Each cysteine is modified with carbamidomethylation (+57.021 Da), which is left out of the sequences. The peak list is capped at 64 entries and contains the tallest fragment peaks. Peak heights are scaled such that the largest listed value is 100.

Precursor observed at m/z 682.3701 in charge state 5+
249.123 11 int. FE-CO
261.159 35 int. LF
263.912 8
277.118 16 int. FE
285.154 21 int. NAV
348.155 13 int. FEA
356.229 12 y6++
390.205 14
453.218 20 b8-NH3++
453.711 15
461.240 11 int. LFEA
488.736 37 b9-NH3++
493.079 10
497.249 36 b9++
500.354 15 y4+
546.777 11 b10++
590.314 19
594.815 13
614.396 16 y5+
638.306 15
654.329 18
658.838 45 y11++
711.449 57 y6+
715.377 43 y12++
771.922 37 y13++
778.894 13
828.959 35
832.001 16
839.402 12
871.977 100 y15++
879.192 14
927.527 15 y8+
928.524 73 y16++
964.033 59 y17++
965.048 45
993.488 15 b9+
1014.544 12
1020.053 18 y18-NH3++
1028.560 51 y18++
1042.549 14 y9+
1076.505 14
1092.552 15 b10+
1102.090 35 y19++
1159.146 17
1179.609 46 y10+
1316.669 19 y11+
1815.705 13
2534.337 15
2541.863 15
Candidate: (carb)-VQHSNAKNAVLFEAISLIIHHDSEPNLLVR
ID confidence: firm, 99%
Mods: carbamylation on the N-terminus; Monoisotopic mass: 3406.8110 Da; Bond coverage: 16 of 29; Measured neutral mass: 3406.814 Da

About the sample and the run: organism=Homo sapiens. Experimental condition: strain: LoVo. Protease used: trypsin. Fragmented by HCD.